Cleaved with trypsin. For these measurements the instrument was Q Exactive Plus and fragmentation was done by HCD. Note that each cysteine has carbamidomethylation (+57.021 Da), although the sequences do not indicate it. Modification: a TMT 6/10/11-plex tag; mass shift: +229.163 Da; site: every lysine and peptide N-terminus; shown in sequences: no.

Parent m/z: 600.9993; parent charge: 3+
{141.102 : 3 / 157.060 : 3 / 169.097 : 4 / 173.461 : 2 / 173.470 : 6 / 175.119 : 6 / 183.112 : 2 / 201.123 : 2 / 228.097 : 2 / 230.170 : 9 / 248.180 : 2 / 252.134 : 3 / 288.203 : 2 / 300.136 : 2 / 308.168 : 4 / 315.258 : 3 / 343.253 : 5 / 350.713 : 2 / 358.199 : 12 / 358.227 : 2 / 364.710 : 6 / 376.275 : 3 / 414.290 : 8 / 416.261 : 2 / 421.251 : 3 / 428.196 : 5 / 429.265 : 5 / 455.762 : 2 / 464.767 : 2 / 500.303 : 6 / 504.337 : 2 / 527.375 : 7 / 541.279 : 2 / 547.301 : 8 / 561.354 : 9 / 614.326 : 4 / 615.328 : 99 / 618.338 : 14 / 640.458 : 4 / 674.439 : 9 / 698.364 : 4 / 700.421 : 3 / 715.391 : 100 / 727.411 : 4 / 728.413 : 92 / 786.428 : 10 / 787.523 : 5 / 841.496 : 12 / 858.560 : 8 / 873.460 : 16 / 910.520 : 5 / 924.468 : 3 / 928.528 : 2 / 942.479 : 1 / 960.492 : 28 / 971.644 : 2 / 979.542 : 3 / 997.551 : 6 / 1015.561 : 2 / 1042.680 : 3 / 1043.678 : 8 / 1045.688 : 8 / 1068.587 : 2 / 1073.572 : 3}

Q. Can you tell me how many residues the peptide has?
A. A total of 15 residues.

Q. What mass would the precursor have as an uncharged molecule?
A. Mass (neutral) 1799.976 Da, computed as (m/z − 1.00728) × 3.

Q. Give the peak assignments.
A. 175.119 -> y1 +R | 288.203 -> y2 +I | 416.261 -> y3 +Q | 547.301 -> y4 +M | 618.338 -> y5 +A | 715.391 -> y6 +P | 358.199 -> y6++ | 786.428 -> y7 +A | 873.460 -> y8 +S | 960.492 -> y9 +S | 1073.572 -> y10 +L | 358.227 -> b1 +Q | 429.265 -> b2 +A | 500.303 -> b3 +A | 615.328 -> b4 +D | 728.413 -> b5 +I | 841.496 -> b6 +L | 928.528 -> b7 +S | 1015.561 -> b8 +S | 698.364 -> y6-NH3 | 942.479 -> y9-H2O | 910.520 -> b7-H2O | 997.551 -> b8-H2O | 1068.587 -> b9-H2O | 700.421 -> a5 | 141.102 -> internal-AP-CO | 169.097 -> internal-AP | 183.112 -> internal-LS-H2O | 201.123 -> internal-LS | 300.136 -> internal-PAM | 428.196 -> internal-PAMQ | 541.279 -> internal-PAMQI | 230.170 -> whole tag

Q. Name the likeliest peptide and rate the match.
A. QAADILSSAPAMQIR (high)